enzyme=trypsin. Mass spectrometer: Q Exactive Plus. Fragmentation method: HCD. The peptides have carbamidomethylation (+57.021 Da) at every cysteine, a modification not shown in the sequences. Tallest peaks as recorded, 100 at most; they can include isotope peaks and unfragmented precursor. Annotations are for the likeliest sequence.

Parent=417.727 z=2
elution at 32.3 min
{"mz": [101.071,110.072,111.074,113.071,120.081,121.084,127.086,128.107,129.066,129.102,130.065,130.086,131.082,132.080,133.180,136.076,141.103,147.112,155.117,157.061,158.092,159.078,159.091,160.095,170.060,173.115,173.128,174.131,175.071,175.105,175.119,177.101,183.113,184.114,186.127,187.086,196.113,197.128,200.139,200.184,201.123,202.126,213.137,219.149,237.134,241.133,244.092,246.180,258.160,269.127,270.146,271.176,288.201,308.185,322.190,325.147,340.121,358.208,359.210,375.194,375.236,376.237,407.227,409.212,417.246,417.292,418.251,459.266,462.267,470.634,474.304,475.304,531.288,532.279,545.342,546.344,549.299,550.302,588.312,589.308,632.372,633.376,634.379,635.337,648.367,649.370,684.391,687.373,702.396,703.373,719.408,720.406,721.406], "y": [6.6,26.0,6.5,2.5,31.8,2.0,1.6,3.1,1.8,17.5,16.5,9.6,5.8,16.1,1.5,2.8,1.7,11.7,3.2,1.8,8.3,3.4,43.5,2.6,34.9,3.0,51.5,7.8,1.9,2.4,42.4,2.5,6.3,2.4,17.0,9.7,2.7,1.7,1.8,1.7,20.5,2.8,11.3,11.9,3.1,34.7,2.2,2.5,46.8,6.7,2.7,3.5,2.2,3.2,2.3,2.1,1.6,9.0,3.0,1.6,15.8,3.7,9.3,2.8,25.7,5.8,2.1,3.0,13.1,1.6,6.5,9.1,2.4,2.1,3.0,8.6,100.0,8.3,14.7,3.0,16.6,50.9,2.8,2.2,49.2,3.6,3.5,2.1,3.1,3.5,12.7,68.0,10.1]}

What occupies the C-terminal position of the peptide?
Arginine, R.

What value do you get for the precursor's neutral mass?
833.439 Da, where the mass equals 2 times (m/z − 1.00728).

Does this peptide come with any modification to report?
The answer is no.

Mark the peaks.
175.119 = y1 +R | 288.201 = y2 +L | 375.236 = y3 +S | 462.267 = y4 +S | 549.299 = y5 +S | 648.367 = y6 +V | 158.092 = y1-NH3 | 271.176 = y2-NH3 | 358.208 = y3-NH3 | 531.288 = y5-H2O | 258.160 = a2 | 409.212 = p-NH3^2 | 159.091 = imm W | 160.095 = imm W isotope | 359.210 = y3-NH3 isotope | 376.237 = y3 isotope | 550.302 = y5 isotope | 649.370 = y6 isotope

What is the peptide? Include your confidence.
WVSSSLR [very high]

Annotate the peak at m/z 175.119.
The annotation at m/z 175.119 is y1, which stands for the last residue (R), charge 1+.

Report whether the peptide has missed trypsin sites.
The peptide contains none.

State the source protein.
Butyrophilin subfamily 3 member A1 (BTN3A1, O00481), residues 67 to 73; the same sequence is also encoded elsewhere (other genes: 2).